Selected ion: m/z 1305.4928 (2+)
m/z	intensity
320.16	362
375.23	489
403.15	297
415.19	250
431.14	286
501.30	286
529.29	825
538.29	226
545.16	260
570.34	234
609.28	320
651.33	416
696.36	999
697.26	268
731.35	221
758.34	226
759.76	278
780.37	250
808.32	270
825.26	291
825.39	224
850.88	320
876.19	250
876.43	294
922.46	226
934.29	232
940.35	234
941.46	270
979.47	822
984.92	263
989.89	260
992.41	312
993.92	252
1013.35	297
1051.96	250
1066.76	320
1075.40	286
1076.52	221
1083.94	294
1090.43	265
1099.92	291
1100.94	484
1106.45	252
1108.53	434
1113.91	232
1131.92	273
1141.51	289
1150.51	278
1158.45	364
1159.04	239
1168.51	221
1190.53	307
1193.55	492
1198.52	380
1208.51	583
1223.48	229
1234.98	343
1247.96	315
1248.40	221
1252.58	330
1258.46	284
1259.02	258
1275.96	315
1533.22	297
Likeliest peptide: TITNVS(+79.97)DEVS(+79.97)S(+79.97)EEGPETGYSLR
Probability: 0.55
Other possibilities: T(+79.97)ITNVSDEVS(+79.97)S(+79.97)EEGPETGYSLR (confidence 0.15); TIT(+79.97)NVSDEVS(+79.97)S(+79.97)EEGPETGYSLR (confidence 0.05); other (confidence 0.25)
The doubt is over which residue is modified.
Fragment assignments for the first candidate:
375.23: y3
529.29: b5
538.29: y4
696.36: y6
825.39: y7
922.46: y8
940.35: b8
941.46: b9-H3PO4
979.47: y9
1108.53: y10

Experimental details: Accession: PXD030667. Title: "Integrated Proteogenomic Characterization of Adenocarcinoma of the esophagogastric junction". Derived from Homo sapiens. The protein sample was treated with trypsin for digestion. The mass spectrometer was autoflex.